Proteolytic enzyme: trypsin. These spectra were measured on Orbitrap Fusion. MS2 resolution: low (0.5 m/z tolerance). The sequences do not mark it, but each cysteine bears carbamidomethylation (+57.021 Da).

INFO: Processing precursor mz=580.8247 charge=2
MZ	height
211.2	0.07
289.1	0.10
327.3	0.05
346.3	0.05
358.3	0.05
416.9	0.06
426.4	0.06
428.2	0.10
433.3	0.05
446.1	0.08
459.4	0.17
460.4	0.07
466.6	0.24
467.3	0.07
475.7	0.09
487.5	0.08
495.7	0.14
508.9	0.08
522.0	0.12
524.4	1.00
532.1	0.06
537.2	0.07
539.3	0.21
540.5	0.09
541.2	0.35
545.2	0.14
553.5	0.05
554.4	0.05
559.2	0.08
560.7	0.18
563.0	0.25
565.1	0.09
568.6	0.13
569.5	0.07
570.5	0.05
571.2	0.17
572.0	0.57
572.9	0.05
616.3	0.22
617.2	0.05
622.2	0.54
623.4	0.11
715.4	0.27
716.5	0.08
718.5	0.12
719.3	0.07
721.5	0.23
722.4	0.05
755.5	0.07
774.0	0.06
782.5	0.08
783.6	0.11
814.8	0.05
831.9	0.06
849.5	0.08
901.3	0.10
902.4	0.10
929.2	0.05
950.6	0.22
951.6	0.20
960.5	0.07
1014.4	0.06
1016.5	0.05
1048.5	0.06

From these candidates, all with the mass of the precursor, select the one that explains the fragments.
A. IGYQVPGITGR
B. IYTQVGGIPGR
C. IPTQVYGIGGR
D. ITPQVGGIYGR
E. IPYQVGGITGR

Selected: C, IPTQVYGIGGR.

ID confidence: 99%
Annotated peaks: b2 211.2, y3 289.1, y5 459.4, y5 isotope 460.4, y10 2+ 524.4, b5 539.3, b5 isotope 540.5, precursor-H2O 2+ 572.0, y6 622.2, y6 isotope 623.4, y7 721.5, y7 isotope 722.4, y8 849.5, y9 950.6